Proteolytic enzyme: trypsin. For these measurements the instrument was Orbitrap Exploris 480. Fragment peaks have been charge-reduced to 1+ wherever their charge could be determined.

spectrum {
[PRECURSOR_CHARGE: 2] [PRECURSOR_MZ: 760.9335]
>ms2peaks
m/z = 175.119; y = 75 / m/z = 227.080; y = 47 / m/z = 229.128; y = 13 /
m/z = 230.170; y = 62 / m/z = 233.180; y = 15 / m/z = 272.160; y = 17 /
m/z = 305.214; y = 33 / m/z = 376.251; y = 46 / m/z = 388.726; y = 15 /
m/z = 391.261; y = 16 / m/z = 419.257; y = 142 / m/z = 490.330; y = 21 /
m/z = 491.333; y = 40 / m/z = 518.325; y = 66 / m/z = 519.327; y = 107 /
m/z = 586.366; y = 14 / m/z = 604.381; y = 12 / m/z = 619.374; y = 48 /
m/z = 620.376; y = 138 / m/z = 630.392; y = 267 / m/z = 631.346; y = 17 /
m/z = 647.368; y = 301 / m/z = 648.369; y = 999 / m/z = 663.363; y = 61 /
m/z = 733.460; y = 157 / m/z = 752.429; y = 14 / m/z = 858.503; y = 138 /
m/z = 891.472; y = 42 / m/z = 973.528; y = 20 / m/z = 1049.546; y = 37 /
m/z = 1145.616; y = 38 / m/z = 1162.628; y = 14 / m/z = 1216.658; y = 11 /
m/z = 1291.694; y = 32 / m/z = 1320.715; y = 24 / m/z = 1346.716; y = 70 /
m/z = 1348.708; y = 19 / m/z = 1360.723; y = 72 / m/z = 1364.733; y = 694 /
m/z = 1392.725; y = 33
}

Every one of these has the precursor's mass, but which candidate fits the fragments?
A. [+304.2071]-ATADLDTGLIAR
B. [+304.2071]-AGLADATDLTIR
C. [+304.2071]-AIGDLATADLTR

It is A, [+304.2071]-ATADLDTGLIAR. b and y ions matched to peaks: 10 for A, 3 for B and 3 for C.

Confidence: high
Assigned peaks:
- y1, 175.12
- y2-NH3, 229.13
- tag ion, 305.21
- b1, 376.25
- y6, 630.39
- b4, 663.36
- y8, 858.50
- b6, 891.47
- y9, 973.53
- b8, 1049.55
- y11, 1145.62
- b9, 1162.63